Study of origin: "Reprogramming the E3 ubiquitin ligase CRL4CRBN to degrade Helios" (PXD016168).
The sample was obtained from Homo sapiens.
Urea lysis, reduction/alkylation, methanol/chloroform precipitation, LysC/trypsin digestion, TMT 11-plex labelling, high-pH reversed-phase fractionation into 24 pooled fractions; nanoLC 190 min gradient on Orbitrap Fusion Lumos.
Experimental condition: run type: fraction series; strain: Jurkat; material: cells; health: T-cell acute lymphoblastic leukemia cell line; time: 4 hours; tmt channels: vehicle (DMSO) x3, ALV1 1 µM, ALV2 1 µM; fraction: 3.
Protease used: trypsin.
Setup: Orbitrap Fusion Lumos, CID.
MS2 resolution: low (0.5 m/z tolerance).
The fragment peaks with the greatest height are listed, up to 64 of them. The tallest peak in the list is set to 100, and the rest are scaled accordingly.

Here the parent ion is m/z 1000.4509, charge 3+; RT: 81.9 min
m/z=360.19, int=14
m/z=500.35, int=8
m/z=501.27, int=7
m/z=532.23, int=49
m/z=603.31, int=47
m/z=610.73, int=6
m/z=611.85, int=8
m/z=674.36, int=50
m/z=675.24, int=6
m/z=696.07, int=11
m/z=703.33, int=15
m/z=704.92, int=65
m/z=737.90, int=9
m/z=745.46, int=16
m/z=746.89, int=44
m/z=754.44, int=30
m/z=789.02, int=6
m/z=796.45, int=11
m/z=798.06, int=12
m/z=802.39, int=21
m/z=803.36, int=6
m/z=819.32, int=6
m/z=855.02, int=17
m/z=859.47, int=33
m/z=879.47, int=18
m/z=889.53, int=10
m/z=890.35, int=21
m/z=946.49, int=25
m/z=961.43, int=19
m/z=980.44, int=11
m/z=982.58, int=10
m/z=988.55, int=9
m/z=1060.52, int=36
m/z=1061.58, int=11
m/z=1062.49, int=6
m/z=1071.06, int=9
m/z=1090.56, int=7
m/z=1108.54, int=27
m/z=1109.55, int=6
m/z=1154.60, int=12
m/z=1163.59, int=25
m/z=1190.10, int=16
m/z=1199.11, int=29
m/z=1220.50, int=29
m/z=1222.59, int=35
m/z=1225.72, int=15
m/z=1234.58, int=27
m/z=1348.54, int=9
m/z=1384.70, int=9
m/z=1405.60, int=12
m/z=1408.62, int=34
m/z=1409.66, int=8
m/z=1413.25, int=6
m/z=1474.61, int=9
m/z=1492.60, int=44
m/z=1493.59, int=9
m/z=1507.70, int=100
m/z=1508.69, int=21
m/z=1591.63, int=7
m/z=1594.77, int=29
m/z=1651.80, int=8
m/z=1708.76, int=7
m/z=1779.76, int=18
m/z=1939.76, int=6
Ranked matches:
1) [TMT6plex]-LYDEETQNWVSGGAC[Carbamidomethyl]GGSGGAAAGDQGR, very high
Mods: a TMT 6/10/11-plex tag on the N-terminus and carbamidomethylation on C15
Monoisotopic mass: 2998.3314 Da
Precursor error: -0.2 ppm
Intensity explained: 94%
Cleavages seen: 20 of 27
Protein's organism: Homo sapiens
Interpreted peaks:
1507.70	b10
704.92	b9++
674.36	y7
532.23	y5
603.31	y6
746.89	y18++
1492.60	y18
1060.52	y13
1222.59	b8
1408.62	b9
859.47	y10
754.44	b10++
1220.50	y14
1199.11	b22++
1594.77	b11
1108.54	b7
1234.58	b23++
946.49	y11 or y21++
1163.59	b21++
1508.69	b10 isotope
890.35	b14++
802.39	y9
961.43	b15-H2O++
1779.76	b14
879.47	b5
855.02	b13++
745.46	y8
1190.10	y25++ or b22-H2O++
703.33	y17++
1225.72	b23-H2O++
360.19	y3
1405.60	y17
798.06	b11++
1154.60	b21-H2O++
1061.58	y13 isotope
796.45	y19++
980.44	b6
889.53	y20++
1348.54	y16
1384.70	b26++
1493.59	y18 isotope
1071.06	b18++
737.90	y18-H2O++
1474.61	y18-H2O
611.85	b8++
1651.80	b12
1409.66	b9 isotope
1591.63	y19
1708.76	b13
803.36	y9 isotope
1413.25	b27++
675.24	y7 isotope
610.73	y14++
1109.55	b7 isotope
1939.76	b15